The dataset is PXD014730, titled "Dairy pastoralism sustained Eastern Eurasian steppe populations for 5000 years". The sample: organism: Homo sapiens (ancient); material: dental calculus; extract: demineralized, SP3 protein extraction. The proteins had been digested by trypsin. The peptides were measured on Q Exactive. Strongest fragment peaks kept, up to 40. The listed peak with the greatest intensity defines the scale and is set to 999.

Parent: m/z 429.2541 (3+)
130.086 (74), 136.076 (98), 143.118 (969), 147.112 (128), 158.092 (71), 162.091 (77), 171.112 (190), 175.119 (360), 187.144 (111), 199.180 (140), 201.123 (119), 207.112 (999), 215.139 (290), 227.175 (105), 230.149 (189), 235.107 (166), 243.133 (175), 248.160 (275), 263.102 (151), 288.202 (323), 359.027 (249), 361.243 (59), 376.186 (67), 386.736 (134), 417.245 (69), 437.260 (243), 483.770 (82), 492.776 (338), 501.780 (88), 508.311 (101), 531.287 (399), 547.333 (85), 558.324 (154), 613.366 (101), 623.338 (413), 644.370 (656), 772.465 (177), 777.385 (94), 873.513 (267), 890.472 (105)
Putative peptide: GLLETKLNELR
Reliability: 0.99
Modified residues: none
Elemental formula: C56H100N16O18
Calculated monoisotopic mass: 1284.7402 Da
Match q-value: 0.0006
Neutral mass: 1284.740 Da
Identified fragments: 143.118 [a_2], 158.092 [y_1-NH3], 171.112 [b_2], 175.119 [y_1], 199.180 [internal-LL-CO], 215.139 [internal-LE-CO], 227.175 [internal-LL], 230.149 [internal-TK], 243.133 [internal-LE], 288.202 [y_2], 386.736 [y_6(2+)], 417.245 [y_3], 437.260 [y_7(2+)], 492.776 [y_8-H2O(2+)], 501.780 [y_8(2+)], 531.287 [y_4], 558.324 [y_9(2+)], 644.370 [y_5], 772.465 [y_6], 873.513 [y_7]